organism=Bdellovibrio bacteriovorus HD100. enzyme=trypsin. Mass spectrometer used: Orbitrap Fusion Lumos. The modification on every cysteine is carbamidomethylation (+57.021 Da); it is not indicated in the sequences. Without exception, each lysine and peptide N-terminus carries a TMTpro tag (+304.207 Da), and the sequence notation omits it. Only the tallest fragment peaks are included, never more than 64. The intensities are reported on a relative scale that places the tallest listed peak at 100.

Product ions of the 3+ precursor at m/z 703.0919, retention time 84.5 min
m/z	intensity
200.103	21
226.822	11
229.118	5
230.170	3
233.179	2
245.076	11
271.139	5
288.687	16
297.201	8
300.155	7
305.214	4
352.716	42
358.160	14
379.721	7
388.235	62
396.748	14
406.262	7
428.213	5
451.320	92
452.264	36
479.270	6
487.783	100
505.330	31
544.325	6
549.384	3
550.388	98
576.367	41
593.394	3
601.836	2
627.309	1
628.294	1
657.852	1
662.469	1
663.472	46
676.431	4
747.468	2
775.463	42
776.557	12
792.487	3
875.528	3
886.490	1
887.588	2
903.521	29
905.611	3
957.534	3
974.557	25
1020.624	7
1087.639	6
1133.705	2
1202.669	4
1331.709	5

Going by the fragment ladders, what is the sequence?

The precursor ion (m/z 703.0919, charge 3+) has a neutral mass of 2106.254 Da.

y ladder as read from the C-terminus, with water plus a proton (19.018) as the base:
y1 451.320: +432.302 = K(+304.21)
y2 550.388: +99.068 = V
y3 663.472: +113.084 = L/I
y4 776.557: +113.085 = L/I
y6 1020.624: +244.067 = maybe D + E; order not shown
y7 1133.705: +113.081 = L/I
Going from the last y ion to the whole peptide (MH+): 973.56 = a gap, not read here

The b series is read from the N-terminus and starts from a proton (1.007):
b1 406.262: +405.255 = T with the terminal +304.21
b2 505.330: +99.068 = V
b3 576.367: +71.037 = A
b5 775.463: +199.096 = maybe A + Q; order not shown
b6 903.521: +128.058 = Q
b7 974.557: +71.036 = A
b8 1087.639: +113.082 = L/I
b9 1202.669: +115.030 = D
b10 1331.709: +129.040 = E

These singly charged ions give only part of the sequence: TVA[199.096 Da]QALDELLVK. Leu and Ile weigh the same, so both are written L.

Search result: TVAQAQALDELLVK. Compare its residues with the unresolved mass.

QA accounts for the 199.096 gap (calc. 199.096).
Its calculated mass is 2106.255 Da, and the precursor gives 2106.254.

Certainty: confident, 98%
Ion assignments:
550.388 → y2
451.320 → y1
663.472 → y3
775.463 → b5
576.367 → b3
505.330 → b2
903.521 → b6
974.557 → b7
200.103 → internal AQ
358.160 → internal LDE
776.557 → y4
245.076 → internal DE
406.262 → b1
300.155 → internal ALD
1020.624 → y6
1087.639 → b8
428.213 → internal QALD
1331.709 → b10
271.139 → internal AQA
229.118 → internal LD
305.214 → intact tag
1202.669 → b9
957.534 → b7-NH3
875.528 → a6
747.468 → a5
887.588 → y5-H2O
1133.705 → y7
886.490 → b6-NH3